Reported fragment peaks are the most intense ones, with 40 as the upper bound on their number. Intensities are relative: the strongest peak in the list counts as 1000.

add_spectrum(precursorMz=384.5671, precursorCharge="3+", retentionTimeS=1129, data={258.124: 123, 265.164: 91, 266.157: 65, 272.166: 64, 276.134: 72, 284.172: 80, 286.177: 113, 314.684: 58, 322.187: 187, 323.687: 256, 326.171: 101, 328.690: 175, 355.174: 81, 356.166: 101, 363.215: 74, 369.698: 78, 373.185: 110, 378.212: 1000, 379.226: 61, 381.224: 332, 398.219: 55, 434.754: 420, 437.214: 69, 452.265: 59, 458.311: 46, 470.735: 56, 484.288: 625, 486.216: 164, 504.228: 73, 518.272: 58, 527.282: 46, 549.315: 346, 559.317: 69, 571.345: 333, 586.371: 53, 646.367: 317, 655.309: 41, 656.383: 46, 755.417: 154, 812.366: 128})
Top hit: ALVLPETPRR (0.90)
Elemental formula: C51H90N16O14 | Theoretical neutral mass: 1150.6822 Da | Precursor mass error: -2.4 ppm | Bonds covered: 4 of 9 | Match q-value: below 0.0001 | Protein match: Polyketide synthase type I (MXAN_4529, Q1D3S6) | Position in protein: 996-1005 | Taxon: Myxococcus xanthus | Measured neutral mass: 1150.679 Da | Residues whose order the peaks leave open: A1-L2, P5-E6, T7-R10
Interpreted peaks:
- y4(2+), 265.164
- y6, 755.417
- y6(2+), 378.212
- y7(2+), 434.754
- y8(2+), 484.288
- y6-NH3(2+), 369.698

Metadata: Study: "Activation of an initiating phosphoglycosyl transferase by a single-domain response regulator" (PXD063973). Taxonomy: Myxococcus xanthus DK 1622. Sample details: strain: DK1622 background; material: cells. Digestion enzyme: trypsin. MS instrument: Orbitrap Exploris 480 | fragmentation: HCD.